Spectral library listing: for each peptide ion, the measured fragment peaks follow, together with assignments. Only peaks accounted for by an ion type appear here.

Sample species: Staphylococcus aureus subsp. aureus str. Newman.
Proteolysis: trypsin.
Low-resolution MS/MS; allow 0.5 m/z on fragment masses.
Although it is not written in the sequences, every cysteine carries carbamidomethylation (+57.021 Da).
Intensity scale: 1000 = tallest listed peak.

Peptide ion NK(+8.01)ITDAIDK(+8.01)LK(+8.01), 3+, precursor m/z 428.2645
(137.19, 89) "y_1-H2O"
(155.09, 37) "y_1"
(233.16, 286) "b_2-H2O or b_4++"
(316.67, 284) "y_5++"
(352.23, 697) "y_6++"
(516.98, 1000) "y_9++"
(519.45, 865) "y_4"
(580.46, 426) "b_5"
(584.72, 299) "y_10++"
(632.55, 176) "y_5"
(651.48, 493) "b_6"
(652.47, 89) "b_6 13C"
(703.67, 80) "y_6"
(764.56, 67) "b_7"
(818.65, 50) "y_7"
(879.71, 30) "b_8"
Assignment confidence: 0.99

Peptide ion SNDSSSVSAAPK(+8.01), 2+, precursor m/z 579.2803
(185.18, 23) "b_2-NH3"
(202.02, 142) "b_2"
(234.16, 61) "y_2-H2O"
(252.10, 295) "y_2"
(299.10, 63) "b_3-H2O"
(317.15, 158) "b_3"
(323.27, 206) "y_3"
(386.13, 57) "b_4-H2O"
(387.14, 64) "b_4-NH3"
(394.27, 81) "y_4"
(404.15, 107) "b_4"
(481.28, 380) "y_5"
(491.22, 82) "b_5"
(570.07, 1000) "precursor-H2O++"
(659.18, 72) "b_7-H2O"
(667.35, 428) "y_7"
(677.37, 77) "b_7"
(746.37, 30) "b_8-H2O"
(754.44, 532) "y_8"
(764.34, 42) "b_8"
(835.44, 56) "b_9"
(841.46, 484) "y_9"
(888.32, 185) "b_10-H2O"
(906.47, 201) "b_10"
(938.56, 54) "y_10-H2O"
(956.47, 514) "y_10"
Assignment confidence: 0.99